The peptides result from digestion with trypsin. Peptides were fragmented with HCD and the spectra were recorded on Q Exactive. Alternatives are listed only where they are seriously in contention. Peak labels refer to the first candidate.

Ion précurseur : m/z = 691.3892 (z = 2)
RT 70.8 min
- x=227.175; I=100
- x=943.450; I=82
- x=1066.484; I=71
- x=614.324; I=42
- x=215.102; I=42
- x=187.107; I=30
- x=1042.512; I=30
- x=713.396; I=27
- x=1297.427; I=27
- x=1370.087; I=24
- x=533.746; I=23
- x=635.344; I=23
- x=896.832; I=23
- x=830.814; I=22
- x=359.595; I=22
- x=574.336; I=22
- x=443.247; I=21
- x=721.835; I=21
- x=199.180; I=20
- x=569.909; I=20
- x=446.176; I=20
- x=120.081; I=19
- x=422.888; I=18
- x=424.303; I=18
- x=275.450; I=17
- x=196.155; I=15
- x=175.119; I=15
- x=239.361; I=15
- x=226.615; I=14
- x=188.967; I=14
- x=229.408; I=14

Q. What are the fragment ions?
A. y1 (175.12) | y5 (614.32) | y6 (713.40) | y8 (943.45) | y9 (1042.51) | b2 (227.18) | a2 (199.18)

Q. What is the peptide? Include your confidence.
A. ILIVDDVPDNIR
Match confidence: almost certain, 99%
Other contenders: -

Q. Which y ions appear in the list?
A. y1, y5, y6, y8 and y9.

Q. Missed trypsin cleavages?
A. Count: 0.

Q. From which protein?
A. diguanylate cyclase (THSYN_26980, A0A2K8UII2), residues 3 to 14.

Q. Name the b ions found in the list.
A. b2.